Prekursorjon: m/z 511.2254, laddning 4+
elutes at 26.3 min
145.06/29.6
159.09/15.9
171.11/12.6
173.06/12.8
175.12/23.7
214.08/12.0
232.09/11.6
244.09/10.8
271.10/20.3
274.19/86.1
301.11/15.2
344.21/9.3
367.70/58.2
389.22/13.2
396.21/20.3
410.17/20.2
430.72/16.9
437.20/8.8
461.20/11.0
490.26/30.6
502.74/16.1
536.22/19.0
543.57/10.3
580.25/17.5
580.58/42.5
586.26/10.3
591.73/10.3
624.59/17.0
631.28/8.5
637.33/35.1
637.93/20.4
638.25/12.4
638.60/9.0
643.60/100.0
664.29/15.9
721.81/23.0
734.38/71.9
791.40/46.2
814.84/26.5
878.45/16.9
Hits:
- IGDQWDKQHDMGH(+57.02)MMR | weak
- IGDQWDKQHDM(+57.02)GHMMR | very weak
- IGDQWDKQH(+57.02)DMGHMMR | very weak
Fragment annotation (first sequence): 159.09 (Imm-W), 171.11 (b2), 175.12 (y1), 301.11 (internal GDQ), 410.17 (y6++), 437.20 (y3), 536.22 (y8++), 543.57 (y12+++), 586.26 (y13+++), 591.73 (y9-NH3++), 624.59 (y14+++), 631.28 (y4), 643.60 (y15+++), 664.29 (y10++), 721.81 (y11++), 814.84 (y12++)

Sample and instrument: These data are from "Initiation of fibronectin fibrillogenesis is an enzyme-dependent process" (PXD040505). The sample derives from Homo sapiens. The study asks whether fibronectin fibril formation starts with an enzyme-dependent step before force transmission, namely fibronectin oxidation by lysyl oxidase family members. Mass spectrometry was used to detect oxidation of lysine residues on fibronectin. The digest was prepared with trypsin. Fragmentation by HCD.